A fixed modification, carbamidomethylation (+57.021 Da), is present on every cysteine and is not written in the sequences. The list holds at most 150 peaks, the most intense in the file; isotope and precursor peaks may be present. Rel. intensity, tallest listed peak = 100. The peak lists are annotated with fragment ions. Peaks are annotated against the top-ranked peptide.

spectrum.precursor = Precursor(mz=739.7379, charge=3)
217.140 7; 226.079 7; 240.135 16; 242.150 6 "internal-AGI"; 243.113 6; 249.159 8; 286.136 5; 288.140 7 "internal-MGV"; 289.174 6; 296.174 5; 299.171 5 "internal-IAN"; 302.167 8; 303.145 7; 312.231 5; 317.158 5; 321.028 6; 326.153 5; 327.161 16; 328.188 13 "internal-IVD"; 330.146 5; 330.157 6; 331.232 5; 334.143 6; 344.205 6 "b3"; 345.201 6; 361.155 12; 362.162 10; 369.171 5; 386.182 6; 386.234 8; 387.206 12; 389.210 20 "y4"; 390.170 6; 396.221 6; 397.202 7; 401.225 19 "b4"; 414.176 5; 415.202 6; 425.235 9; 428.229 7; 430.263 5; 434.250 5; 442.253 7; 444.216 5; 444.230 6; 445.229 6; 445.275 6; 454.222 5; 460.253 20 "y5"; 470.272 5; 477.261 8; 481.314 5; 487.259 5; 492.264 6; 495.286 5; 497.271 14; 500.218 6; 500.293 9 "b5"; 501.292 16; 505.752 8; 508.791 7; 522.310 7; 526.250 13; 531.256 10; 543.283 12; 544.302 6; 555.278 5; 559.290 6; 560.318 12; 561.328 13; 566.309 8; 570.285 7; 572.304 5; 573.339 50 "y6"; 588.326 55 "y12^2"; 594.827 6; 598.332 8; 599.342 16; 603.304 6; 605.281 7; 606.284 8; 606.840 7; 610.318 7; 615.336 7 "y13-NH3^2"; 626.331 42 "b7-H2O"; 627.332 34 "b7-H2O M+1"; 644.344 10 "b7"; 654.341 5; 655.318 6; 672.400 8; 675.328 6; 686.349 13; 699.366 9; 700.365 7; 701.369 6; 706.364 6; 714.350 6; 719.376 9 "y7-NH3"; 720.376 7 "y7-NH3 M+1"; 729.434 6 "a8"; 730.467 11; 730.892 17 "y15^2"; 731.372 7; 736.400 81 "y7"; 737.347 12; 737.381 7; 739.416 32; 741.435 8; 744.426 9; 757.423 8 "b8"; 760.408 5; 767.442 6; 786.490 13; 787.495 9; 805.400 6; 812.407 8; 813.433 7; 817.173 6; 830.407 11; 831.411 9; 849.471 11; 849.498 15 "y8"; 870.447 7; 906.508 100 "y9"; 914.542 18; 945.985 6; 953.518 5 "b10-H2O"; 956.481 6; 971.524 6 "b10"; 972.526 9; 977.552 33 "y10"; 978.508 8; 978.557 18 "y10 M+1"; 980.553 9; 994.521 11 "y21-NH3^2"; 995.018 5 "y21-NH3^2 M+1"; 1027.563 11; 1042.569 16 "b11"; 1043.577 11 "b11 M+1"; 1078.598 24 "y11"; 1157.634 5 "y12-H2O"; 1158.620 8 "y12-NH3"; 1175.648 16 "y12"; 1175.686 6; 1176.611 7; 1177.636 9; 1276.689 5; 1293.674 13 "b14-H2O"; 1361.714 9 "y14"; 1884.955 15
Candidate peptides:
1. VIMGVGSIVDAPTAGIYIANGAK (0.99)
Calculated mass: 2216.1875 Da | Mass error: +2.0 ppm | From protein: 4-hydroxy-2-oxoglutarate aldolase/2-dehydro-3-deoxyphosphogluconate aldolase (CCNA_01562, A0A0H3C6Y5) | Protein positions: 71-93 | Taxon: Caulobacter vibrioides | Precursor neutral mass: 2216.192 Da | Residues the ladder does not order: V1-M3, G6-S7, N20-K23

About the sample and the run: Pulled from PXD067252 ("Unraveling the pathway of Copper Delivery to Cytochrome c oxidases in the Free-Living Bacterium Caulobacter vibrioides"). Material from Caulobacter vibrioides NA1000 was analysed. Recorded for this sample: strain: NA1000; material: whole cells. The proteins underwent trypsin digestion. Acquired on timsTOF Pro.